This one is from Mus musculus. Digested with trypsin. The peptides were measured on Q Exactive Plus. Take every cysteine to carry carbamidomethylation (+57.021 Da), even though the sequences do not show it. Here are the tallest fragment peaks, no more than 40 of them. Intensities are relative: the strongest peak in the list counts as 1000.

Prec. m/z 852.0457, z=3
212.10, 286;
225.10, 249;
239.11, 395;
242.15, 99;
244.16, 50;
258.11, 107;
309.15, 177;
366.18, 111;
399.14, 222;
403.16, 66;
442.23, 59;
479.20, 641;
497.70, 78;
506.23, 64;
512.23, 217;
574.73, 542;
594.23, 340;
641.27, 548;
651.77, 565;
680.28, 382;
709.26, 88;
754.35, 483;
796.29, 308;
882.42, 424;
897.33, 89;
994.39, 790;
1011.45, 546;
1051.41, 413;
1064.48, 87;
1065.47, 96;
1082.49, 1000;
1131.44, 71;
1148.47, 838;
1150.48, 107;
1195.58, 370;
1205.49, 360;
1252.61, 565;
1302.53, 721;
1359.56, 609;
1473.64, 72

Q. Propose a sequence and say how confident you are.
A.
  THCLELQEALGPGPGPTSDDGCSR - 99%

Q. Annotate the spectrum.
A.
479.20: y4
594.23: y5
709.26: y6
796.29: y7
897.33: y8
994.39: y9
497.70: y9++
1051.41: y10
1148.47: y11
574.73: y11++
1205.49: y12
1302.53: y13
651.77: y13++
1359.56: y14
680.28: y14++
239.11: b2
399.14: b3
512.23: b4
641.27: b5
754.35: b6
882.42: b7
1011.45: b8
506.23: b8++
1082.49: b9
1195.58: b10
1252.61: b11
1131.44: y11-NH3
1064.48: b9-H2O
1065.47: b9-NH3
212.10: int(GPG)
242.15: int(LQ)
258.11: int(QE)
309.15: int(GPGP)
403.16: int(CLE)
442.23: int(LQEA)

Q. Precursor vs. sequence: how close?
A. We calculate m/z 852.0481, so the error is -2.8 ppm.

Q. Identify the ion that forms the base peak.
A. Identity of m/z 1082.49: b9 - the first 9 residues (THCLELQEA), charge 1+.

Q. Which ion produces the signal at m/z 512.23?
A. The ion b4 gives the peak at m/z 512.23; it corresponds to the first 4 residues (THCL), charge 1+.

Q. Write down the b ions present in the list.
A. b2, b3, b4, b5, b6, b7, b8, b9, b10 and b11.